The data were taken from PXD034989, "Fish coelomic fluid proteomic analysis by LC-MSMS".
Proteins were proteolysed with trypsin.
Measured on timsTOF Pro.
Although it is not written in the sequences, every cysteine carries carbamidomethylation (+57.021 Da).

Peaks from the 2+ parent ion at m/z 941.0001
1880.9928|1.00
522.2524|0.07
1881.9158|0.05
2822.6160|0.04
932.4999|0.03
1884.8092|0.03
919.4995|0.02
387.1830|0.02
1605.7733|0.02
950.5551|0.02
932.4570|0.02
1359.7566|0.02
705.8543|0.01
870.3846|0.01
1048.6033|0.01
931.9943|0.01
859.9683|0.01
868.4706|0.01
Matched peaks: 1048.6033 is y9 | 1359.7566 is y12 +PDV | 522.2524 is b4 | 932.4570 is b8 | 931.9943 is parent-H2O++ | 932.4999 is parent-NH3++ | 1880.9928 is parent
Candidate: YKETPDVVYNDIALLK (low, 60%)